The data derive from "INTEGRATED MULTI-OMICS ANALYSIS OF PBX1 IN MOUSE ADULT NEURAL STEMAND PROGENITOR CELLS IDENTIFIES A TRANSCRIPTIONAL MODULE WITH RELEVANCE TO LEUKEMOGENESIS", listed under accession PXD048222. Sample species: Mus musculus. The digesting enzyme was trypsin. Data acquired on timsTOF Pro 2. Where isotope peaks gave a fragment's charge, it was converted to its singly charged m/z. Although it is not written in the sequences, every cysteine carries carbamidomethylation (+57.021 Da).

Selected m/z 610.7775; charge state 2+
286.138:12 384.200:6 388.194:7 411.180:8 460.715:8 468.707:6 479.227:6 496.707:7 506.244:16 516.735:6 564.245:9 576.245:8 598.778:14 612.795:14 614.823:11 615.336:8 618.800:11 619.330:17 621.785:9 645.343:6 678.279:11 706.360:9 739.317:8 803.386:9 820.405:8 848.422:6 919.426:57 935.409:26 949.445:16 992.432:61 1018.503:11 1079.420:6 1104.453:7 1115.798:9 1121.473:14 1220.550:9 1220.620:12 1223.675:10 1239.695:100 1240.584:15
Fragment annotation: 564.245 = y4, 935.409 = y7 +ELE, 992.432 = y8 +G, 1121.473 = y9 +E, 286.138 = b3 +VEG, 1104.453 = y9-17, 1220.550 = parent
Assignment: VEGELEEMER
Chance of being right: 0.90
Formula: C49H81N13O21S
Error: +1.1 ppm
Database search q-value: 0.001
Species: Mus musculus
Precursor neutral mass: 1219.540 Da